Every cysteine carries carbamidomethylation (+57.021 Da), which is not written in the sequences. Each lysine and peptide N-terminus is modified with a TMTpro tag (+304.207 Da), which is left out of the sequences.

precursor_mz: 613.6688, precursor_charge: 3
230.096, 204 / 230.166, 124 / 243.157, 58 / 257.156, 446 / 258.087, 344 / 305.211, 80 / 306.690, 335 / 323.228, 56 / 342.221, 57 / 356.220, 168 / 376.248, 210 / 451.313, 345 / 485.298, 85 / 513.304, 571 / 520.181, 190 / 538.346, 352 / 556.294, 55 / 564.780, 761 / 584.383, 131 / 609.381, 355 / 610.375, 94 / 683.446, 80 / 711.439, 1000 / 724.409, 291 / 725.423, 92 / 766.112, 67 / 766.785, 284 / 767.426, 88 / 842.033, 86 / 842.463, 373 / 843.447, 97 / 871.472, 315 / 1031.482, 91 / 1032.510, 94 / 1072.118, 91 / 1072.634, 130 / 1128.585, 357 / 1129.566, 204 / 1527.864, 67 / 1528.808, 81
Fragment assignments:
m/z 451.313: y1 +K
m/z 538.346: y2 +S
m/z 609.381: y3 +A
m/z 724.409: y4 +D
m/z 871.472: y5 +F
m/z 564.780: y7²⁺ +PC
m/z 376.248: b1 +A
m/z 513.304: b2 +H
m/z 257.156: b2²⁺
m/z 306.690: b3²⁺ +V
m/z 711.439: b4 +V
m/z 356.220: b4²⁺
m/z 683.446: a4
m/z 258.087: int(PC)
m/z 520.181: int(PCFD)
m/z 305.211: cleaved tag
Peptide: AHVVPCFDASK
Conf.: 0.99
Elemental formula: C70[13C]14H133N17[15N]4O22S
Intensity explained: 66%
Cleavages seen: 9 of 10
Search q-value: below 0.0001
From protein: Filamin-A (FLNA, P21333)
Residues whose order the peaks leave open: P5-C6

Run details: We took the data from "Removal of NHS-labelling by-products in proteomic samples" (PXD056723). Species in the dataset: Homo sapiens and Bos taurus. Conditions of this sample: strain: Expi293; material: cell line tryptic peptides; treatment: Tris quench. Protease for the digest: trypsin. Acquisition details: instrument Orbitrap Ascend, fragmentation HCD.